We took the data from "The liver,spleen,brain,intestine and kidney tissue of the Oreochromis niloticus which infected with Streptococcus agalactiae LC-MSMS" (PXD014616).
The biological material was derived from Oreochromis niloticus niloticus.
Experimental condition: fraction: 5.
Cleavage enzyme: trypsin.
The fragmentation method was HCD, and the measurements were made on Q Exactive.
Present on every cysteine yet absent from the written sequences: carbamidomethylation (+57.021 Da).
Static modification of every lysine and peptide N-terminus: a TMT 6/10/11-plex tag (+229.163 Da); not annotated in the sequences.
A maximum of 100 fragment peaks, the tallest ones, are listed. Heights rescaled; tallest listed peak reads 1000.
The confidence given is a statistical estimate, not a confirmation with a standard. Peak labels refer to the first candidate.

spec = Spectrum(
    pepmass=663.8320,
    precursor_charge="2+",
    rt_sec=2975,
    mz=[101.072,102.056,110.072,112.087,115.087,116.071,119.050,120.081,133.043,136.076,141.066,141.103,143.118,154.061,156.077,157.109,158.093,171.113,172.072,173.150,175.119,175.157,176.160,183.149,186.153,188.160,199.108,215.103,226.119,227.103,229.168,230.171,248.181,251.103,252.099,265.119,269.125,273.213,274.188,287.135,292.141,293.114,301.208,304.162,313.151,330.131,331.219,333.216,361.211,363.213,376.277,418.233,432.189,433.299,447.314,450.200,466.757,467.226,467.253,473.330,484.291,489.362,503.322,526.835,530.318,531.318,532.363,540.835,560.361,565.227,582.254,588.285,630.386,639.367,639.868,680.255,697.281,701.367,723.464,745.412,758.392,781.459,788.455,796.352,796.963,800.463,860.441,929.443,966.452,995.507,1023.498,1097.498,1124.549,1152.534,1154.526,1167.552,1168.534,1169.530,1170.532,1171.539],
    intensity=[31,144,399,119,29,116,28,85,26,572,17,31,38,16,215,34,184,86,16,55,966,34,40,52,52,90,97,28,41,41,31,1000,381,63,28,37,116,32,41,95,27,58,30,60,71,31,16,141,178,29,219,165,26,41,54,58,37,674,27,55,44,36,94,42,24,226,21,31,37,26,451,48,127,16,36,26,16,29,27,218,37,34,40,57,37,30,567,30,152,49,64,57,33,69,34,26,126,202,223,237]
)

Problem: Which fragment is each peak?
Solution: 175.119: y1, 304.162: y2, 467.226: y3, 582.254: y4, 697.281: y5, 796.352: y6, 966.452: y8, 361.211: b1, 418.233: b2, 531.318: b3, 630.386: b4, 745.412: b5, 860.441: b6, 1023.498: b7, 157.109: y1-H2O, 158.093: y1-NH3, 287.135: y2-NH3, 450.200: y3-NH3, 565.227: y4-NH3, 680.255: y5-NH3, 333.216: a1, 503.322: a3, 995.507: a7, 143.118: int. GI-CO, 171.113: int. GI, 215.103: int. VD, 265.119: int. YE-CO, 293.114: int. YE, 330.131: int. VDD, 102.056: E immonium, 112.087: R-NH3 immonium, 136.076: Y immonium, 230.171: cleaved tag

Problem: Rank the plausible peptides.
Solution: MGIVDDYER 99%

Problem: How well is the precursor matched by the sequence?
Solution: The theoretical m/z is 663.8317, which gives an error of +0.5 ppm.

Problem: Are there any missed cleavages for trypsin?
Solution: None were missed.